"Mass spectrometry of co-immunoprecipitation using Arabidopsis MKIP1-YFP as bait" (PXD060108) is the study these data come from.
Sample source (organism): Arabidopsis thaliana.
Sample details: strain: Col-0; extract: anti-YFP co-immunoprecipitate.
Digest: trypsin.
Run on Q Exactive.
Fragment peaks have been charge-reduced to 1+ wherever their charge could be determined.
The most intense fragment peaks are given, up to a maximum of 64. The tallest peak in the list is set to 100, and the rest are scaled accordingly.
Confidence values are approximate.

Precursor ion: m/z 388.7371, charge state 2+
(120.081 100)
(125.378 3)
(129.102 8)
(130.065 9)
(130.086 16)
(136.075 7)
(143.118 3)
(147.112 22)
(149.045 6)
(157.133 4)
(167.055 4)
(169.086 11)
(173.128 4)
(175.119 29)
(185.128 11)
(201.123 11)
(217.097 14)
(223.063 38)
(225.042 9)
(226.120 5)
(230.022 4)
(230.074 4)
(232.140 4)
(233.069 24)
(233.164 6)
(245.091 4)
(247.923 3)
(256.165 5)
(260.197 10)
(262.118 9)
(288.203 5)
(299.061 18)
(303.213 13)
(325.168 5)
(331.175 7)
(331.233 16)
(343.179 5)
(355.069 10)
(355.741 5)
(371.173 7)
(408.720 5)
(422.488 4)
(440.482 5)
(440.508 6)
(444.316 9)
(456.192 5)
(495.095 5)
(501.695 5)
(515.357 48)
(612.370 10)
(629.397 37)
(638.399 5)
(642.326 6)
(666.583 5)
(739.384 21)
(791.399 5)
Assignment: FNALAIK
Estimated confidence: moderate
Competing matches: FNAIALK (very low)
Mass alone cannot separate the I and L versions.
Annotation (top candidate):
120.081  F immonium
515.357  y_5+
629.397  y_6+
147.112  y_1+
331.233  y_3+
130.086  y_1-NH3+
185.128  internal AL
260.197  y_2+
612.370  y_6-NH3+
262.118  b_2+
444.316  y_4+
129.102  y_1-H2O+
256.165  internal ALA
245.091  b_2-NH3+
157.133  internal AL-CO